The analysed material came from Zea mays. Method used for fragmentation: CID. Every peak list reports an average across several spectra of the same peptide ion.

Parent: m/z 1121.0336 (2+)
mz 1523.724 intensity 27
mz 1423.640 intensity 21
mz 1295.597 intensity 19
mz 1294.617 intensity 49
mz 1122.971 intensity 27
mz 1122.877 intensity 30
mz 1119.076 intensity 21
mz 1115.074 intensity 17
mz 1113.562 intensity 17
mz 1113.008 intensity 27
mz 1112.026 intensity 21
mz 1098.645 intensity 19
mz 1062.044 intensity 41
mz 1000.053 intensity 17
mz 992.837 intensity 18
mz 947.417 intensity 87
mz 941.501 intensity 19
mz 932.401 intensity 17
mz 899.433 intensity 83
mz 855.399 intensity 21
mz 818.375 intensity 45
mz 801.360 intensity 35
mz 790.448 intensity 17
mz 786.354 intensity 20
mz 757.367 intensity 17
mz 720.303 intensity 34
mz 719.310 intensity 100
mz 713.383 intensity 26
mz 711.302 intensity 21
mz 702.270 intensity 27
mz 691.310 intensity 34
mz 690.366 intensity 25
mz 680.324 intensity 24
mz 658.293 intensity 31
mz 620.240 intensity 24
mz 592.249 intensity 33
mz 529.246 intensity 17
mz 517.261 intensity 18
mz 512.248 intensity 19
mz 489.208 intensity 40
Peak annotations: 489.208 is b5; 592.249 is a6; 620.240 is b6; 691.310 is a7; 719.310 is b7; 720.303 is b7+i; 801.360 is b8-NH3; 818.375 is b8; 947.417 is b9; 1112.026 is p-H2O^2; 1294.617 is y11; 1423.640 is y12
Putative peptide: MNSGVMVVEPSETLFNDMIK
Est. probability: 0.90
Modifications: none
Matched intensity: 43%